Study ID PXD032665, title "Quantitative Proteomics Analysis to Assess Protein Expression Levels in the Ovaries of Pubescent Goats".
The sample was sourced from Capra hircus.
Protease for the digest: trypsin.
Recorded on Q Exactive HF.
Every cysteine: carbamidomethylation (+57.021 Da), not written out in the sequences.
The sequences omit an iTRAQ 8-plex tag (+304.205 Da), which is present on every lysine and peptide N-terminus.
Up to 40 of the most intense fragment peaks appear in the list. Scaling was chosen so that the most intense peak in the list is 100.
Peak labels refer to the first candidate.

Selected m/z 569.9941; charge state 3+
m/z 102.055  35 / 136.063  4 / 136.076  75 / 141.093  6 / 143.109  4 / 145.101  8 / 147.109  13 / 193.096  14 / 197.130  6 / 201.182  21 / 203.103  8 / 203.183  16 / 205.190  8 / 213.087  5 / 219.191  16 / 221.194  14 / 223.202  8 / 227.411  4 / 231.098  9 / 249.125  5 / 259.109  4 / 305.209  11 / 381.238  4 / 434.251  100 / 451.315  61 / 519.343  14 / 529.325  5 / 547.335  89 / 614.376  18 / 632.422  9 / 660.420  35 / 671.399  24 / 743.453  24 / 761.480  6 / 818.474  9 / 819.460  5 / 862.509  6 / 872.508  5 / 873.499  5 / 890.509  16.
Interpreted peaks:
- 102.055: E immonium
- 136.076: Y immonium
- 305.209: intact tag
- 434.251: b1
- 451.315: y1
- 519.343: a2
- 529.325: b2-H2O
- 547.335: b2
- 614.376: y2
- 632.422: a3
- 660.420: b3
- 671.399: y3
- 743.453: b4-H2O
- 818.474: y4
- 862.509: a5
- 872.508: b5-H2O
- 890.509: b5
Call: ELLTEFGYK - almost certain
Modified residues: only the fixed ones
Formula: C66[13C]14H126N16[15N]2O22
Mass error: -5.8 ppm
Cleavages seen: 7 of 8
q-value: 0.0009
Measured neutral mass: 1706.960 Da
Stretches of unproven order: T4-E5